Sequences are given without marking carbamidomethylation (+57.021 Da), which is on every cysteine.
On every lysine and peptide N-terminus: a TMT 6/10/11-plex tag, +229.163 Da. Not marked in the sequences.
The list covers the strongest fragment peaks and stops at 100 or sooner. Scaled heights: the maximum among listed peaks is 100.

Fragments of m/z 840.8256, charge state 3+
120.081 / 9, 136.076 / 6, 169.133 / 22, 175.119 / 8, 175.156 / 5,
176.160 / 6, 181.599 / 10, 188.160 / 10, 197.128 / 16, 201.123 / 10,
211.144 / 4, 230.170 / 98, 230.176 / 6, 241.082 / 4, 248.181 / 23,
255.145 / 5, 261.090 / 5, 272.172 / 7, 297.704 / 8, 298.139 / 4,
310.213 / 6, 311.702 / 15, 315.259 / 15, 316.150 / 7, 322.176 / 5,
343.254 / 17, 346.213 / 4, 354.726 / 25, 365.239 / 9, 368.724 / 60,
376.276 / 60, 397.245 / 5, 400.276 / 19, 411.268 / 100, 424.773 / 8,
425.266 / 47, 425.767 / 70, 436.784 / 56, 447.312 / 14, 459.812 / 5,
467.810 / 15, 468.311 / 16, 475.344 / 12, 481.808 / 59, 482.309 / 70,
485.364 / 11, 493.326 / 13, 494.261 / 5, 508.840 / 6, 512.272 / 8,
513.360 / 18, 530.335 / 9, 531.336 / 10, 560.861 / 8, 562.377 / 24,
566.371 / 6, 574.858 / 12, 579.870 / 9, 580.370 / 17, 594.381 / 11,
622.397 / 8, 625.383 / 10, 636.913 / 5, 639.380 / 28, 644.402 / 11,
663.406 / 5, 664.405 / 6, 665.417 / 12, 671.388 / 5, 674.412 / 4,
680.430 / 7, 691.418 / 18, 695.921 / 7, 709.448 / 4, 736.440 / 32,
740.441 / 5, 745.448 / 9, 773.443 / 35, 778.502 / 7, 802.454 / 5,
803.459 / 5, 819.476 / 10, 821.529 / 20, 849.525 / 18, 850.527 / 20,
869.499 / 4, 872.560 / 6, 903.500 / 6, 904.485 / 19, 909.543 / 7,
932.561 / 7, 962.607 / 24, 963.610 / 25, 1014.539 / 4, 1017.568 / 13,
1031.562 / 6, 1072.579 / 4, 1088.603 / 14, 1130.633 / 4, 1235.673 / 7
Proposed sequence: KVADLYELVQYAGNIIPR (90%)
Formula: C111[13C]8H192N26[15N]2O31
Intensity explained: 17%
Cleavages seen: 10 of 17
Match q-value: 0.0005
Precursor neutral mass: 2519.455 Da
Annotated peaks: 230.170 is intact tag, 436.784 is b4²⁺, 639.380 is b7²⁺, 493.326 is b5²⁺, 574.858 is b6²⁺, 745.448 is b9²⁺, 175.119 is y1, 272.172 is y2, 695.921 is b8²⁺, 903.500 is y8, 136.076 is immonium Y, 872.560 is b4, 1031.562 is y9, 740.441 is y7, 255.145 is y2-NH3, 1130.633 is y10, 1014.539 is y9-NH3
Probable co-eluting peptide: LGLMEMIAFAK, charge 2, m/z 841.49; its peaks: 376.276 is y1, 400.276 is b2, 447.312 is y2, 513.360 is b3, 594.381 is y3, 644.402 is b4, 665.417 is y4, 773.443 is b5, 778.502 is y5, 904.485 is b6, 909.543 is y6, 1017.568 is b7, 1088.603 is b8, 1235.673 is b9

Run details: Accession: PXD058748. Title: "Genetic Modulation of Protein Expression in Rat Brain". Sampled organism(s): Rattus norvegicus. The sample: material: whole brain. The protease used was trypsin. Instrument: Orbitrap Fusion; fragmentation: HCD.